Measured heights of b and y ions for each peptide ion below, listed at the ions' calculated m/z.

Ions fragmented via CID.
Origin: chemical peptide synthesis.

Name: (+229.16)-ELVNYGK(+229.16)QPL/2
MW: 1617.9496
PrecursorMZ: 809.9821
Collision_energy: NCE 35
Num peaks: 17
359.2128 11 b1
472.2969 11 b2
571.3653 11 b3
631.8791 20 b7++
685.4082 13 b4
695.9084 100 b8++
714.4711 3 y4
744.4348 32 b9++
771.4926 12 y5
848.4716 6 b5
905.4930 2 b6
934.5559 8 y6
1048.5989 15 y7
1147.6672 7 y8
1260.7513 5 y9
1262.7509 4 b7
1390.8094 5 b8

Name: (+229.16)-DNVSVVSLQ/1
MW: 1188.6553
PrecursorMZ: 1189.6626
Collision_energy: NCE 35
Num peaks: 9
345.1971 3 b1
459.2401 12 b2
558.3085 23 b3
645.3405 42 b4
744.4089 72 b5
843.4774 100 b6
845.4727 2 y8
930.5094 61 b7
1043.5934 37 b8

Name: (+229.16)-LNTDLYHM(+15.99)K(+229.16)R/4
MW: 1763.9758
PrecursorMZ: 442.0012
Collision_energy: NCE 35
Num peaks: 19
175.1190 1 y1
266.6920 2 y2++
272.8286 7 y4+++
327.1830 14 y5+++
340.2097 8 y3++
343.2543 13 b1
364.8777 56 y6+++
403.2200 8 y7+++
408.7392 89 y4++
457.2972 19 b2
490.2709 100 y5++
530.9620 4 b9+++
543.7927 1 b7++
546.8129 51 y6++
558.3448 10 b3
604.3264 24 y7++
654.8502 8 y8++
673.3718 34 b4
786.4559 10 b5

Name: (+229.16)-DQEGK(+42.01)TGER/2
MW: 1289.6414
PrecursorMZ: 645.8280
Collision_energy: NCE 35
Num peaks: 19
304.1616 1 y2
345.1971 74 b1
361.1830 6 y3
415.2163 3 b5++
462.2307 16 y4
465.7401 5 b6++
473.2557 41 b2
494.2509 4 b7++
558.7722 2 b8++
602.2983 77 b3
632.3362 18 y5
659.3198 33 b4
689.3577 97 y6
818.4003 33 y7
829.4253 74 b5
930.4730 34 b6
946.4589 100 y8
987.4944 18 b7
1116.5371 71 b8

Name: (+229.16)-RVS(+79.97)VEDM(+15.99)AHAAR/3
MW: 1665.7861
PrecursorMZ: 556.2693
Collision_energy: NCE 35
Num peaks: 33
175.1190 16 y1
193.6393 4 b1++
243.1735 3 b2++
246.1561 6 y2
263.1483 2 y5++
317.1932 9 y3
326.6727 10 b3++
336.6660 10 y6++
376.2069 19 b4++
386.2713 13 b1
394.1794 9 y7++
440.7282 37 b5++
454.2521 15 y4
458.7007 13 y8++
485.3397 13 b2
498.2417 88 b6++
508.2349 69 y9++
525.2892 100 y5
571.7593 5 b7++
591.7341 2 y10++
607.2779 9 b8++
641.2683 6 y11++
652.3381 5 b3
672.3246 37 y6
675.8074 17 b9++
711.3259 20 b10++
746.8445 22 b11++
751.4065 2 b4
787.3516 18 y7
880.4491 1 b5
916.3942 11 y8
995.4760 2 b6
1015.4626 4 y9

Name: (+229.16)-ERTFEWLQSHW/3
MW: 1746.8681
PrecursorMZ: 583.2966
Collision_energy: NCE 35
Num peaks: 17
205.0972 5 y1
342.1561 7 y2
359.2128 2 b1
382.2186 8 b4++
429.1881 3 y3
446.7399 13 b5++
515.3139 45 b2
539.7796 7 b6++
557.2466 5 y4
596.3217 15 b7++
660.3509 72 b8++
670.3307 3 y5
695.3386 38 y10++
703.8669 100 b9++
763.4300 25 b4
772.3964 58 b10++
856.4100 3 y6